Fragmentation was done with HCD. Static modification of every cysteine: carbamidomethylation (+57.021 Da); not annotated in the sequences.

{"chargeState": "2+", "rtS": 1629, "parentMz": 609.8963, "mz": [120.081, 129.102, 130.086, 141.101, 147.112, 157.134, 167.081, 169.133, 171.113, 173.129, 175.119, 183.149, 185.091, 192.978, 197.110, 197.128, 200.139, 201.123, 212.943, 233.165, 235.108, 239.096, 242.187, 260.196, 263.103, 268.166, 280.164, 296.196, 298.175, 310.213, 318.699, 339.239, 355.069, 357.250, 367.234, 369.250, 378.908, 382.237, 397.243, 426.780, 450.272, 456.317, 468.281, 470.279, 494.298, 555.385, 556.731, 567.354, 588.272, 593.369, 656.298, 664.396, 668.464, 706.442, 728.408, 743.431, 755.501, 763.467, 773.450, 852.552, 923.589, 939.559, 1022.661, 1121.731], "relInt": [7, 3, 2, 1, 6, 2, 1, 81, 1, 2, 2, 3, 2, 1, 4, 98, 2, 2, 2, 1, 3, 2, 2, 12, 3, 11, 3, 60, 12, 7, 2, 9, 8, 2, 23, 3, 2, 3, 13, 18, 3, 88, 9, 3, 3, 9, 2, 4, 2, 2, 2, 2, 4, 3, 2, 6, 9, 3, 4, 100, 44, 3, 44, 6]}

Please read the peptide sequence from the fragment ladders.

The precursor is at m/z 609.8963, its charge is 2+, and its neutral mass is 1217.778 Da.

The y series goes from the C-terminus, and its starting value is water plus a proton (19.018):
y1 147.112: +128.094 = K
y2 260.196: +113.084 = L/I
y4 456.317: +196.121 = a gap, perhaps P + V
y5 555.385: +99.068 = V
y6 668.464: +113.079 = L/I
y7 755.501: +87.037 = S
y8 852.552: +97.051 = P
y9 923.589: +71.037 = A
y10 1022.661: +99.072 = V
y11 1121.731: +99.070 = V
Difference between MH+ and the last y ion: 97.05 = P

For the b series, read from the N-terminus and start from a proton (1.007):
b2 197.128: +196.121 = a gap, perhaps P + V
b3 296.196: +99.068 = V
b4 367.234: +71.038 = A
b(n) 664.396: +297.162 = a gap, not read here
b(n) 763.467: +99.071 = V

Sequence with mass gaps: PVVAPSLV{196.121}LK. Any L could be I.

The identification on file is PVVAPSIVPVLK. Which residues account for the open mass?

PV accounts for the 196.121 gap (calc. 196.121).
Its calculated mass is 1217.775 Da, and the precursor gives 1217.778.

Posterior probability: 0.99
Peak annotations: {"y1-H2O": 129.102, "y1-NH3": 130.086, "y1": 147.112, "int PS-H2O": 167.081, "a2": 169.133, "int VA": 171.113, "int SI-CO": 173.129, "int PS": 185.091, "b2": 197.128, "int SI": 201.123, "y2-H2O": 242.187, "y2": 260.196, "int VAP": 268.166, "int PSI-H2O": 280.164, "b3": 296.196, "int PSI": 298.175, "int IVP": 310.213, "a4": 339.239, "b4": 367.234, "y7-H2O++": 369.250, "int PSIV": 397.243, "y8++": 426.780, "y4": 456.317, "int PSIVP": 494.298, "y5": 555.385, "int PSIVPV": 593.369, "b7": 664.396, "y6": 668.464, "y7": 755.501, "b8": 763.467, "y8": 852.552, "y9": 923.589, "y10": 1022.661, "y11": 1121.731}